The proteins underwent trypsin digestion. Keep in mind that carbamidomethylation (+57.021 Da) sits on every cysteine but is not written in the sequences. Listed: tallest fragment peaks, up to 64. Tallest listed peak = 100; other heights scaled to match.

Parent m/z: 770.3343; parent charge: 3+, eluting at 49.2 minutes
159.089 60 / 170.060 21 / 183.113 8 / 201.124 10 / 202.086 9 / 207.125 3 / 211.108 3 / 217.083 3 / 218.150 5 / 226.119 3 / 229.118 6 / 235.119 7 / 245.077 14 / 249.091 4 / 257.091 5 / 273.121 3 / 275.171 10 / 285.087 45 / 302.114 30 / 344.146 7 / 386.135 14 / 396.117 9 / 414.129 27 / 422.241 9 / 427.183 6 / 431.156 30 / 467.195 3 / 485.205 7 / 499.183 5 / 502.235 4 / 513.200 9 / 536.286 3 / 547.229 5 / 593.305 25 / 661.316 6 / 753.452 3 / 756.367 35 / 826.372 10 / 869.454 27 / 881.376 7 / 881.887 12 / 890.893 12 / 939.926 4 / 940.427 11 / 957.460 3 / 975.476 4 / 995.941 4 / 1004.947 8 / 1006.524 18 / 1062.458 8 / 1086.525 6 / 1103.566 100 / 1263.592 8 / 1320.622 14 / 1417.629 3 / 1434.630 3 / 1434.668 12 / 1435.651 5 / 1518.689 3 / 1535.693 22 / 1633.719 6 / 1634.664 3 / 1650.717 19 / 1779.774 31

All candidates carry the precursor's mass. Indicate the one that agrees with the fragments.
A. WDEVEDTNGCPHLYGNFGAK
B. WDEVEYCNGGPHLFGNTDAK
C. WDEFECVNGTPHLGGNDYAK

Select A (WDEVEDTNGCPHLYGNFGAK). Compare the matched b and y ions: 16 for A, 7 for B and 4 for C.

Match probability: 99%
Fragment matches:
* 218.150 = y2
* 275.171 = y3
* 422.241 = y4
* 536.286 = y5
* 593.305 = y6
* 756.367 = y7
* 869.454 = y8
* 1103.566 = y10
* 1263.592 = y11
* 1320.622 = y12
* 1434.668 = y13
* 1535.693 = y14
* 1779.774 = y16
* 939.926 = y17++
* 302.114 = b2
* 431.156 = b3
* 201.124 = y2-NH3
* 1417.629 = y13-NH3
* 1518.689 = y14-NH3
* 1633.719 = y15-NH3
* 881.887 = y16-NH3++
* 995.941 = y18-NH3++
* 207.125 = PH-CO internal
* 211.108 = EV-H2O internal
* 217.083 = DT internal
* 229.118 = EV internal
* 235.119 = PH internal
* 245.077 = DE internal
* 273.121 = TNG internal
* 344.146 = DEV internal